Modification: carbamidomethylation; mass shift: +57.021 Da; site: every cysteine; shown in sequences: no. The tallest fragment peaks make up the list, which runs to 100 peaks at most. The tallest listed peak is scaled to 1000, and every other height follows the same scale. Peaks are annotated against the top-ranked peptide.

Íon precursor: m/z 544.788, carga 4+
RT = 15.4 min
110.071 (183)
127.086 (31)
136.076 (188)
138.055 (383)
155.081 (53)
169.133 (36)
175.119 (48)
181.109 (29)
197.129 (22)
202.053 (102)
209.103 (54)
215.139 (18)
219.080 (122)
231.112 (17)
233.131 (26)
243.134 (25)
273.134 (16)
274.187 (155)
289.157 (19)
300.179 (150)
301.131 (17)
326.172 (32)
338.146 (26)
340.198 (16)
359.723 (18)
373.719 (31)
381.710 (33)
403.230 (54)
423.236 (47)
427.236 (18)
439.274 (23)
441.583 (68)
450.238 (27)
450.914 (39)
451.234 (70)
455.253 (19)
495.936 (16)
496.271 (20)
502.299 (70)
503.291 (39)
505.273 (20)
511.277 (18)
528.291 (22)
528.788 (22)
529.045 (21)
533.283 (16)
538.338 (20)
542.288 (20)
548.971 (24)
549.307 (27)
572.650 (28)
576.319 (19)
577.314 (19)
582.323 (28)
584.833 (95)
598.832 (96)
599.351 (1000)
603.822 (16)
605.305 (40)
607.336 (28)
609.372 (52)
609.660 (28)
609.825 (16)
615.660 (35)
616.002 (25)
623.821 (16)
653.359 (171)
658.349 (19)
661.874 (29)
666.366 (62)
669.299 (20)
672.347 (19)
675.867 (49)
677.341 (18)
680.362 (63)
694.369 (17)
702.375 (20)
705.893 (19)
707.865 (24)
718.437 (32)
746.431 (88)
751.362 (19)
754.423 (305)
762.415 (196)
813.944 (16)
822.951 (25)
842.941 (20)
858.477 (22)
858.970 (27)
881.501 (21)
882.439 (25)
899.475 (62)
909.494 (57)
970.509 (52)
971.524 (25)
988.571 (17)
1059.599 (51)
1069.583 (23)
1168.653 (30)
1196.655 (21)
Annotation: 175.119 y1 +R; 274.187 y2 +V; 403.230 y3 +E; 502.299 y4 +V; 599.351 y5 +P; 300.179 y5^2; 762.415 y6 +Y; 381.710 y6^2; 899.475 y7 +H; 450.238 y7^2; 970.509 y8 +A; 1069.583 y9 +V; 1168.653 y10 +V; 584.833 y10^2; 705.893 y11^2 +K[+114.0429]; 754.423 y12^2 +P; 503.291 y12^3; 822.951 y13^2 +H; 548.971 y13^3; 858.477 y14^2 +A; 572.650 y14^3; 615.660 y15^3 +E; 653.359 y16^3 +L; 702.375 y17^3 +M[+15.9949]; 219.080 b2 +AM[+15.9949]; 669.299 b6; 603.822 b10^2; 707.865 b12^2 +AH; 582.323 y5-17; 882.439 y7-17; 576.319 y10-17^2; 813.944 y13-18^2; 155.081 b2-64; 605.305 b6-64; 528.788 prec-64^4; 169.133 int PV-28; 181.109 int AH-28; 197.129 int PV; 209.103 int AH; 215.139 int LE-28; 243.134 int LE; 273.134 int HY-28; 301.131 int HY; 326.172 int PVE; 338.146 int EAH; 340.198 int PK[+114.0429]; 451.234 int LEAH; 538.338 int PK[+114.0429]VV; 609.372 int PK[+114.0429]VVA; 746.431 int PK[+114.0429]VVAH; 110.071 imm(H); 136.076 imm(Y); 549.307 y13^3 13C
Possible sequences: {"AM[+15.9949]LEAHPK[+114.0429]VVAHYPVEVR": "confident"}
Theoretical neutral mass: 2175.1259 Da | Cleavages seen: 17 of 17 | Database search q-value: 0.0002 | Species: Mus musculus | Measured neutral mass: 2175.123 Da

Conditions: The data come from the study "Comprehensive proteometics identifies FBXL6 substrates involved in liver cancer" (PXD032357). Species: Mus musculus. Experimental condition: material: liver tissue; health: hepatocellular carcinoma. The enzyme used for digestion was trypsin. Which instrument and fragmentation? Orbitrap Fusion and HCD.